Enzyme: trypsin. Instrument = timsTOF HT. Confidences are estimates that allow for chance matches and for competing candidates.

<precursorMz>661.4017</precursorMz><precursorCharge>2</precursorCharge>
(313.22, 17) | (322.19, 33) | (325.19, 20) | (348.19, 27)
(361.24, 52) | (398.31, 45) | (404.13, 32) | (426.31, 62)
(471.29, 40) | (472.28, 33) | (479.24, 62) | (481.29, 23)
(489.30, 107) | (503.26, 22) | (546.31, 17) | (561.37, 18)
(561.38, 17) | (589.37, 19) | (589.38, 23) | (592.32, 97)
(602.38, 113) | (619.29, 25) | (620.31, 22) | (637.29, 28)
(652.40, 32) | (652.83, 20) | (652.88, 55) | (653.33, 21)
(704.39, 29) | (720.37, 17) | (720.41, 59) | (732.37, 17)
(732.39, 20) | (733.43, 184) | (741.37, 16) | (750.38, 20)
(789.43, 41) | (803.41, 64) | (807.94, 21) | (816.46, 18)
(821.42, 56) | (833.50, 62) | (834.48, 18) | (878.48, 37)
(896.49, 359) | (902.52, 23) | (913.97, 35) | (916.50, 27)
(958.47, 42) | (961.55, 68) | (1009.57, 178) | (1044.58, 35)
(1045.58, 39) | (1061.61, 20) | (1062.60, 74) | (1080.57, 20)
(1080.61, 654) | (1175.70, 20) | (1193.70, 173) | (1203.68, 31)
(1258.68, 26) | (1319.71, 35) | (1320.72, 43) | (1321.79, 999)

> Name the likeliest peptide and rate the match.
1) KIAIYMIQTIK (confidence 99%)

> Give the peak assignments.
b3 (313.22) | internal AIY (348.19) | y3 (361.24) | a4 (398.31) | b4 (426.31) | y4-H2O (471.29) | y4-NH3 (472.28) | internal AIYM (479.24) | y4 (489.30) | b5 (589.37) | y5 (602.38) | prec-H2O++ (652.40) | prec-NH3++ (652.88) | b6 (720.41) | y6 (733.43) | b7-NH3 (816.46) | b7 (833.50) | y7-H2O (878.48) | y7 (896.49) | b8 (961.55) | y8 (1009.57) | b9-H2O (1044.58) | b9-NH3 (1045.58) | b9 (1062.60) | y9 (1080.61) | y10 (1193.70) | prec (1321.79)

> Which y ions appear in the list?
y3, y4, y5, y6, y7, y8, y9 and y10.